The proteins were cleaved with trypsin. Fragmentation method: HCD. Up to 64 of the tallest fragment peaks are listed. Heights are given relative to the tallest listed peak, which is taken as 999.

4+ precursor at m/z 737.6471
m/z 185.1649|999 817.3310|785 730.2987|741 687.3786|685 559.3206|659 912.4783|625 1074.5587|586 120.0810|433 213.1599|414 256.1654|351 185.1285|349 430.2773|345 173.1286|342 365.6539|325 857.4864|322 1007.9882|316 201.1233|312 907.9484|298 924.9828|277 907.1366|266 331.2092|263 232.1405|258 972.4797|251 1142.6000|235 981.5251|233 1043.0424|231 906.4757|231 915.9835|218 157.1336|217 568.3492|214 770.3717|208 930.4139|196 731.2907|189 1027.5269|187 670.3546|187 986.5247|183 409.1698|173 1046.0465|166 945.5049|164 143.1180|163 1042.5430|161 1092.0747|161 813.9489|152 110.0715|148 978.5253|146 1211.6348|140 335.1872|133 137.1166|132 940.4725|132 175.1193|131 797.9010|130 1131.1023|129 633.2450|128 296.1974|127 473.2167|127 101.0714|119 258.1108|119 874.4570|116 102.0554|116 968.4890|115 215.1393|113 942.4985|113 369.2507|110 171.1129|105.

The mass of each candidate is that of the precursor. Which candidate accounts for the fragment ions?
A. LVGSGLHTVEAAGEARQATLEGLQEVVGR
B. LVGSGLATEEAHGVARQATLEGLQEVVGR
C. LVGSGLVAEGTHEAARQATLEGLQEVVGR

LVGSGLHTVEAAGEARQATLEGLQEVVGR, candidate A. b and y ions with a match: 22 for A, 18 for B and 18 for C.

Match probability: 99%
Interpreted peaks: 101.0714: immonium Q, 102.0554: immonium E, 110.0715: immonium H, 143.1180: internal GL-28, 171.1129: internal GL, 173.1286: internal TV-28, 175.1193: y1, 185.1649: a2, 201.1233: internal TV, 213.1599: b2, 215.1393: internal TL, 232.1405: y2, 256.1654: internal VVG, 258.1108: internal QE, 331.2092: y3, 335.1872: y6-18^2+, 430.2773: y4, 559.3206: y5, 670.3546: y6-17, 687.3786: y6, 813.9489: y15^2+, 857.4864: y8, 874.4570: b18^2+, 912.4783: y27^3+, 915.9835: b19-18^2+, 924.9828: b19^2+, 942.4985: y18^2+, 945.5049: y28^3+, 981.5251: b20^2+, 986.5247: y9, 1042.5430: y20^2+, 1043.0424: y20^2+ 13C, 1046.0465: b21^2+, 1074.5587: b22^2+, 1092.0747: y21^2+, 1131.1023: b23^2+, 1142.6000: y22^2+